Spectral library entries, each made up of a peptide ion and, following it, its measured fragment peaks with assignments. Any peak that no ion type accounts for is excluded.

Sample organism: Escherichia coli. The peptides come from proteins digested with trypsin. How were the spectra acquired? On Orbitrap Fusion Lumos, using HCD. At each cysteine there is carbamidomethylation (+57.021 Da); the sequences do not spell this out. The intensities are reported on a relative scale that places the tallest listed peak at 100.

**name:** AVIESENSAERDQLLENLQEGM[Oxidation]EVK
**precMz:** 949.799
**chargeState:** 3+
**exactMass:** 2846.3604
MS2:
171.113 <43> (b2)
215.140 <15> (int. IE-CO)
243.135 <26> (int. IE)
246.182 <15> (y2)
284.198 <31> (b3)
413.241 <26> (b4)
579.283 <64> (y5)
596.781 <12> (y10++)
653.325 <21> (y11++)
708.326 <62> (y6)
715.335 <56> (b13++)
771.877 <75> (b14++)
819.359 <17> (y7-NH3)
828.419 <45> (b15++)
836.385 <91> (y7)
892.940 <34> (b16++)
893.096 <21> (y23+++)
893.435 <59> (y23+++ M+1)
909.462 <14> (y15++)
943.795 <39> (parent-H2O+++)
944.125 <100> (parent-NH3+++)
999.514 <13> (y9-CH4SO)
1006.504 <76> (b18++)
1009.500 <20> (y17++)
1030.473 <15> (b10)
1053.018 <22> (y18++)
1063.513 <90> (y9)
1070.534 <36> (b19++)
1110.038 <47> (y19++)
1128.557 <15> (y10-CH4SO)
1135.056 <21> (b20++)
1174.555 <32> (y20++)
1186.077 <27> (y21-CH4SO++)
1192.555 <93> (y10)
1209.566 <20> (y21-NH3++)
1218.076 <88> (y21++)
1250.599 <26> (y22-CH4SO++)
1273.592 <22> (y22-H2O++)
1282.598 <80> (y22++)
1301.602 <21> (b12)
1305.639 <64> (y11)
1330.630 <12> (y23-NH3++)
1339.140 <47> (y23++)
1342.629 <12> (b24-NH3++)
1351.140 <48> (b24++)
1418.725 <17> (y12)
1429.660 <23> (b13)
1542.744 <28> (b14)
1655.833 <14> (b15)
//
Estimated probability: 99%

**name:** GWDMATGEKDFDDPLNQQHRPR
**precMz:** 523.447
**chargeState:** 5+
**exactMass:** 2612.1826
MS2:
216.114 <53> (a2)
244.109 <67> (b2)
318.113 <8> (int. DMA)
359.136 <15> (b3)
382.549 <38> (y9+++)
468.251 <85> (y7++)
520.044 <8> (parent-NH3^5)
573.320 <86> (y9++)
630.833 <13> (y10++)
651.319 <29> (y16+++)
685.002 <64> (y17+++)
688.347 <11> (y11++)
708.681 <100> (y18+++)
734.790 <12> (b13++)
735.292 <15> (b13++ M+1)
761.881 <7> (y12++)
819.395 <10> (y13++)
//
Estimated probability: 99%

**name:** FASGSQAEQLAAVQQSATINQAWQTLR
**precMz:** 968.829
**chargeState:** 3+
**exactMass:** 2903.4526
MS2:
175.119 <23> (y1)
228.135 <7> (int. VQ)
257.125 <11> (int. QQ)
288.204 <11> (y2)
389.252 <30> (y3)
517.311 <35> (y4)
578.261 <9> (b6)
649.296 <6> (b7)
703.392 <44> (y5)
774.429 <30> (y6)
778.339 <9> (b8)
813.923 <13> (y14-H2O++)
822.929 <14> (y14++)
872.464 <6> (y15++)
872.964 <8> (y15++ M+1)
902.488 <24> (y7)
906.398 <16> (b9)
962.826 <29> (parent-H2O+++)
963.159 <56> (parent-NH3+++)
999.505 <11> (y8-NH3)
1016.531 <100> (y8)
1019.483 <22> (b10)
1090.520 <30> (b11)
1129.615 <41> (y9)
1161.557 <36> (b12)
1230.663 <55> (y10)
1242.614 <9> (b13-H2O)
1260.626 <43> (b13)
1301.701 <30> (y11)
1370.718 <7> (y12-H2O)
1388.731 <31> (y12)
1516.788 <18> (y13)
1644.849 <13> (y14)
1888.946 <7> (b19)
//
Estimated probability: 99%

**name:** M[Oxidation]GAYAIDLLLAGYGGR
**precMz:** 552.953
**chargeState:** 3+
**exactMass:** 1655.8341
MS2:
175.120 <5> (y1)
185.129 <3> (int. AI)
199.181 <8> (int. LL-CO)
227.176 <5> (int. LL)
232.141 <5> (y2)
289.163 <11> (y3)
298.214 <4> (int. LLA)
347.189 <10> (y7++)
452.227 <19> (y4)
509.248 <100> (y5)
510.204 <7> (b5)
580.286 <86> (y6)
623.288 <8> (b6)
674.322 <7> (b7-CH4SO)
693.370 <49> (y7)
738.315 <38> (b7)
806.455 <12> (y8)
833.389 <5> (b8-H2O)
851.399 <50> (b8)
964.484 <45> (b9)
1077.566 <3> (b10)
//
Estimated probability: 99%

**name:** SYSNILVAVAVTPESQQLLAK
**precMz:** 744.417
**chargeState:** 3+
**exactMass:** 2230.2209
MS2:
201.124 <7> (y2-NH3)
218.151 <6> (y2)
223.109 <19> (a2)
251.103 <11> (b2)
272.161 <6> (int. AVT)
341.220 <5> (int. NIL)
507.287 <52> (y9++)
557.811 <21> (y10++)
565.264 <9> (b5)
642.864 <9> (y12++)
727.918 <6> (y14++)
759.407 <4> (b7-H2O)
777.417 <8> (b7)
787.470 <7> (y7)
848.453 <7> (b8)
947.522 <8> (b9)
1013.566 <100> (y9)
1018.560 <13> (b10)
1114.613 <35> (y10)
1117.628 <9> (b11)
1213.684 <12> (y11)
1218.677 <4> (b12)
1284.720 <7> (y12)
//
Estimated probability: 99%